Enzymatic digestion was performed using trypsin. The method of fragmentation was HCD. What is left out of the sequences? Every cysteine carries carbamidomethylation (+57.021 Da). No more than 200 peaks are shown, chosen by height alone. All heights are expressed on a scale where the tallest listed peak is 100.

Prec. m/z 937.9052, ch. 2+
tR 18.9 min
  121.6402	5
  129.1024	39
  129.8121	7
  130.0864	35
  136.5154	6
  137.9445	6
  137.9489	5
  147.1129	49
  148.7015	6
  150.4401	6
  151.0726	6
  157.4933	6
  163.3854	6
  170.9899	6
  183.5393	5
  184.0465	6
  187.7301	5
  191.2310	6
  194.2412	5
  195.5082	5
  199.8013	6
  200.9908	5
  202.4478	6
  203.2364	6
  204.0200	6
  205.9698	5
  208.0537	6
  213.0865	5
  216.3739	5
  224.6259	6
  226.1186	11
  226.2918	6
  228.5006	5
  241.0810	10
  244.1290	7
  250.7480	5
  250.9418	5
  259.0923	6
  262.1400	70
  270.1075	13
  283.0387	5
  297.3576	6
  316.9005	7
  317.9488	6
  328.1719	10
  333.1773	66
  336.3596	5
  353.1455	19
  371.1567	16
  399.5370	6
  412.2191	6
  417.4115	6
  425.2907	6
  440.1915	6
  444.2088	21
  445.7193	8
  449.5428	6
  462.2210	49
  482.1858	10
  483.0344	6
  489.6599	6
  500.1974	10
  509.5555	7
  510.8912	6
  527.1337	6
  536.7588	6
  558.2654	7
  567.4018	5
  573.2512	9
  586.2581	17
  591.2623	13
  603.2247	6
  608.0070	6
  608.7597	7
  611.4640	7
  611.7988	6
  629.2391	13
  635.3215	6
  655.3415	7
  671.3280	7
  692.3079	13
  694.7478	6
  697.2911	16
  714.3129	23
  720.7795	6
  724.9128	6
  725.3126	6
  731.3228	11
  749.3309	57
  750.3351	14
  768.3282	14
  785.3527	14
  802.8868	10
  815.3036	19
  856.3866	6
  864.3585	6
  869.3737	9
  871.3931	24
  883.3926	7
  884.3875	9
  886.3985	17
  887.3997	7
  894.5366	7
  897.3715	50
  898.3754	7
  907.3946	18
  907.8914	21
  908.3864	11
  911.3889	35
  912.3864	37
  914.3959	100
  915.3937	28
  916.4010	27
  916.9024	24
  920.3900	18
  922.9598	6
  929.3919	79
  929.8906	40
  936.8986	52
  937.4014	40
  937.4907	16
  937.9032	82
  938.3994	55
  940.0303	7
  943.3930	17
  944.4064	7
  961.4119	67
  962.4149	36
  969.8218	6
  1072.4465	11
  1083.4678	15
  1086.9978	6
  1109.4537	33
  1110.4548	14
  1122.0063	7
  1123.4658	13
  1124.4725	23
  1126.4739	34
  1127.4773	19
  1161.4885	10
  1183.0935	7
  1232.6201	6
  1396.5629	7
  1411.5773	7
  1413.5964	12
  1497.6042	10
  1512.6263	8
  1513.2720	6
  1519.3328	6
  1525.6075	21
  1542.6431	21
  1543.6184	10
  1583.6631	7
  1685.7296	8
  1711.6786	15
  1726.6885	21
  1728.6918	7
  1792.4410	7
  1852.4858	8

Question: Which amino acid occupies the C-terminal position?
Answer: Lysine, written K.

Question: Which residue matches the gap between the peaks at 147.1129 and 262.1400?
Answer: They sit 115.0271 apart, and that matches aspartate (D) (residue mass 115.0269).

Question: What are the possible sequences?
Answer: [Carbamyl]-QREEQAEPDGTEEADK
Confidence: high

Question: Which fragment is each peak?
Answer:
| m/z | ion |
|---|---|
| 129.10 | y1-H2O |
| 130.09 | y1-NH3 |
| 147.11 | y1 |
| 213.09 | internal PD |
| 241.08 | internal EE-H2O |
| 244.13 | y2-H2O |
| 259.09 | internal EE |
| 262.14 | y2 |
| 270.11 | internal PDG |
| 328.17 | b2 |
| 333.18 | y3 |
| 371.16 | internal PDGT |
| 440.19 | b3-NH3 |
| 444.21 | y4-H2O |
| 462.22 | y4 |
| 500.20 | internal PDGTE |
| 558.27 | a4 |
| 573.25 | y5-H2O |
| 586.26 | b4 |
| 591.26 | y5 |
| 629.24 | internal PDGTEE |
| 692.31 | y6 |
| 697.29 | b5-NH3 |
| 714.31 | b5 |
| 731.32 | y7-H2O |
| 749.33 | y7 |
| 750.34 | y7 13C |
| 768.33 | b6-NH3 |
| 785.35 | b6 |
| 864.36 | y8 |
| 886.40 | a7 |
| 887.40 | a7 13C |
| 897.37 | b7-NH3 |
| 898.38 | b7-NH3 13C |
| 914.40 | b7 |
| 915.39 | b7 13C |
| 916.40 | b7 13C2 |
| 929.39 | precursor-NH3²⁺ |
| 929.89 | precursor-NH3²⁺ 13C |
| 937.90 | precursor²⁺ |
| 938.40 | precursor²⁺ 13C |
| 943.39 | y9-H2O |
| 961.41 | y9 |
| 962.41 | y9 13C |
| 1072.45 | y10-H2O |
| 1109.45 | b9-NH3 |
| 1110.45 | b9-NH3 13C |
| 1126.47 | b9 |
| 1127.48 | b9 13C |
| 1161.49 | y11 |
| 1396.56 | b12-NH3 |
| 1413.60 | b12 |
| 1525.61 | b13-NH3 |
| 1542.64 | b13 |
| 1685.73 | y15-H2O |
| 1711.68 | b15-NH3 |
| 1728.69 | b15 |

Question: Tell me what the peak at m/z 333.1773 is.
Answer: The peak at m/z 333.1773 comes from y3, that is, the last 3 residues (ADK), charge 1+.

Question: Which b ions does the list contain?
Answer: b2, b4, b5, b6, b7, b9, b12, b13 and b15.

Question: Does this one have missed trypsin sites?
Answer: Missed cleavages: 1; C-terminal to R2.